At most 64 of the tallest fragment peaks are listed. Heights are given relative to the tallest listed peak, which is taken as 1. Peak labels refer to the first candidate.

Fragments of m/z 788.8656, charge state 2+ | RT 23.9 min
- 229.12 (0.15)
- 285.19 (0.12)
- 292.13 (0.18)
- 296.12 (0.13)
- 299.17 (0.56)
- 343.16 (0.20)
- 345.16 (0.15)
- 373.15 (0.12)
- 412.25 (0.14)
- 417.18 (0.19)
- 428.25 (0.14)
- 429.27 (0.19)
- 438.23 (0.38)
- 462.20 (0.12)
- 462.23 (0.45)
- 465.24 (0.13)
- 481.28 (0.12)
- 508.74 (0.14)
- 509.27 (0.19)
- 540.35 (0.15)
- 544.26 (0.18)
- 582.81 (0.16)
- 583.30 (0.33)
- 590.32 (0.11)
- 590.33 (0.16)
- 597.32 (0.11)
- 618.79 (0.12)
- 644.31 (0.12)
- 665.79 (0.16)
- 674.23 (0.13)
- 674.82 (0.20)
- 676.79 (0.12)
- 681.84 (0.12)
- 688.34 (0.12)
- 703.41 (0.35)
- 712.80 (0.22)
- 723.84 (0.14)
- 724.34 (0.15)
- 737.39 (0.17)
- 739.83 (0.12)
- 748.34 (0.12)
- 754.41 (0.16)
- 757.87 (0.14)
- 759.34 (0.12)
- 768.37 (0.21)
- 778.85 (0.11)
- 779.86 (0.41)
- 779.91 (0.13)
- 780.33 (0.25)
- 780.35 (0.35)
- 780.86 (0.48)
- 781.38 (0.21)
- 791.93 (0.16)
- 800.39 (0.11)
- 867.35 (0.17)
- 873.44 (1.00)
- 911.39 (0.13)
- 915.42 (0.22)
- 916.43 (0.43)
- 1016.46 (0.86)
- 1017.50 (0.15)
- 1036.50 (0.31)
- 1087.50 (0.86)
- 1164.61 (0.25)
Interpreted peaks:
| m/z | ion |
|---|---|
| 229.12 | b2 |
| 343.16 | b3 |
| 438.23 | y3 |
| 508.74 | y8^2+ |
| 509.27 | y4 |
| 544.26 | y9^2+ |
| 644.31 | b6-H2O |
| 665.79 | y11-H2O^2+ |
| 674.82 | y11^2+ |
| 759.34 | b7-H2O |
| 779.86 | parent-H2O^2+ |
| 780.35 | parent-NH3^2+ |
| 780.86 | parent-NH3^2+ 13C |
| 800.39 | y6 |
| 915.42 | y7 |
| 1016.46 | y8 |
| 1087.50 | y9 |
Peptide candidates:
#1 VENFATDQYAYQK (0.99)
Modifications: none
Molecular formula: C71H101N17O24
Matched intensity: 35%
Bonds covered: 8 of 12
Measured neutral mass: 1575.717 Da
Residues the ladder does not order: V1-E2, Q8-Y9, Y11-K13

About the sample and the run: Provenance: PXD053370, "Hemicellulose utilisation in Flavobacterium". This sample is of Flavobacterium sp. F52 origin. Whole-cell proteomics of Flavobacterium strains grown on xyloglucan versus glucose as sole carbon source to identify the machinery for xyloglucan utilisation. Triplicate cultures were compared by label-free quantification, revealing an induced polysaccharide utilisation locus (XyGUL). Digested with trypsin. Recorded on Orbitrap Fusion.